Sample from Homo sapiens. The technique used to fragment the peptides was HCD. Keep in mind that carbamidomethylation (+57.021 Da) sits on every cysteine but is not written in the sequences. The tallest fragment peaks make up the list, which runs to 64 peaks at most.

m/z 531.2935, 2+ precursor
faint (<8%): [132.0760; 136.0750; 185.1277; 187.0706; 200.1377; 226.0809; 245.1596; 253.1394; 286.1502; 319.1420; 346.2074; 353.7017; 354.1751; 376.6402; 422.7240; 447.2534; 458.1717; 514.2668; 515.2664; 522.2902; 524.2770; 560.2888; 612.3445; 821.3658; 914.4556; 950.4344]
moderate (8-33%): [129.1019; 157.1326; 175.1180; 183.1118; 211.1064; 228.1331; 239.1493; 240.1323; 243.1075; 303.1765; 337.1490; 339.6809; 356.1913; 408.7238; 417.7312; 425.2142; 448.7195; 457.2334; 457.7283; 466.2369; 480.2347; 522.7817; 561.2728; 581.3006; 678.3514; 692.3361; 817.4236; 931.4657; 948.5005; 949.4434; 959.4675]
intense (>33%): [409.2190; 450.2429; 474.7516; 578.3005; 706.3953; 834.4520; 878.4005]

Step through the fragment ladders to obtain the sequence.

Precursor (2+) at m/z 531.2935: neutral mass 1060.572 Da.

y-ion series, C-terminus onward, starting at 19.018 (water plus a proton):
y1 175.1180: +156.1002 = R
y2 303.1765: +128.0585 = Q
y3 450.2429: +147.0664 = F
y4 578.3005: +128.0576 = Q
y5 706.3953: +128.0948 = K
y6 834.4520: +128.0567 = Q
y7 948.5005: +114.0485 = N
Beyond the last y ion, up to the whole peptide (MH+): 113.08 = L/I

b series, read from the N-terminus, beginning at a proton (1.007):
b2 228.1331: +227.1258 = maybe A + R, or L/I + N, or Q + V; order not shown
b3 356.1913: +128.0582 = Q
b5 612.3445: +256.1532 = maybe K + Q; order not shown
From: last b ion; to: whole peptide (MH+ - H2O); difference: 431.22 = a gap that this step does not resolve

INQKQFQR, calculated mass 1060.578 Da, is the peptide that was matched. The steps do not tell L from I, so the letters chosen there are not shown by the ladders.

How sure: near certain
Assigned peaks: y1 (175.12), a2 (200.14), b2-NH3 (211.11), b2 (228.13), internal NQ (243.11), y2-NH3 (286.15), y2 (303.18), y5 2+ (353.70), b3 (356.19), y6-NH3 2+ (409.22), y6 2+ (417.73), y3 (450.24), y7-NH3 2+ (466.24), y7 2+ (474.75), precursor-H2O 2+ (522.29), precursor-NH3 2+ (522.78), y4-H2O (560.29), y4-NH3 (561.27), y4 (578.30), b5 (612.34), y5 (706.40), y6-NH3 (817.42), y6 (834.45), y7-NH3 (931.47), y7 (948.50)